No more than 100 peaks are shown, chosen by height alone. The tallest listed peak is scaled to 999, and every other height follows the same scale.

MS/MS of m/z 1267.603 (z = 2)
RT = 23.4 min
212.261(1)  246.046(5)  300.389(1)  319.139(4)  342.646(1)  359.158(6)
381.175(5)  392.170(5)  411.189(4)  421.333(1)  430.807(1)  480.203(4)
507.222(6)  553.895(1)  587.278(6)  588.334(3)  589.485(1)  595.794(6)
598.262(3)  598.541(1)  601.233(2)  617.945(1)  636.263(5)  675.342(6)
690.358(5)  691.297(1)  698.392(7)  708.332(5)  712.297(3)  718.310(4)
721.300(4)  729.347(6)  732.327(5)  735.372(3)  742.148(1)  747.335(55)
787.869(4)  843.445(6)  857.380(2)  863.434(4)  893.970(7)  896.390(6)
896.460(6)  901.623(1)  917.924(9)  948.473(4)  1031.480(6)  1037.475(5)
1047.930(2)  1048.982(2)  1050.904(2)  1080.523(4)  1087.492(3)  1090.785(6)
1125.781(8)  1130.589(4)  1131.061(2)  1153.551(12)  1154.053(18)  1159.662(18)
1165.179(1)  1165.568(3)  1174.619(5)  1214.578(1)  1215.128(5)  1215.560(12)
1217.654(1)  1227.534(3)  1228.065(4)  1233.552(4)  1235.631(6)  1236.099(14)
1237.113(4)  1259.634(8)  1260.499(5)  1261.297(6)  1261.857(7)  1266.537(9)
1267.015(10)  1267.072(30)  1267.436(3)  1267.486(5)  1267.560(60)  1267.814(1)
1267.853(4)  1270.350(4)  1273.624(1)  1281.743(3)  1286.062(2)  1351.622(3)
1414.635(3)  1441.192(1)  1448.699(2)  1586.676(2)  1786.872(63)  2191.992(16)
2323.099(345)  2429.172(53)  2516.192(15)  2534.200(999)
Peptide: VKDQEEELDEQAGSIQM[+15.9949]LEQAK
Confidence: low
Also possible: none in contention
Measured neutral mass: 2533.191 Da
Peak identities: 588.334: y5; 735.372: y6; 863.434: y7; 1448.699: y13; 2191.992: y19; 729.347: b6; 1215.560: b10; 1414.635: b12; 1087.492: y19-H2O^2+; 2534.200: precursor

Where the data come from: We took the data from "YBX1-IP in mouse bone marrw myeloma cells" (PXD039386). Species sampled: Mus musculus. Sample conditions: material: bone marrow myeloma cells; treatment: immunoprecipitation with anti-YBX1 antibody; extract: YBX1 immunoprecipitate, in-gel trypsin digest. The proteins underwent trypsin digestion. Fragmentation was carried out by CID, with Q Exactive HF as the instrument.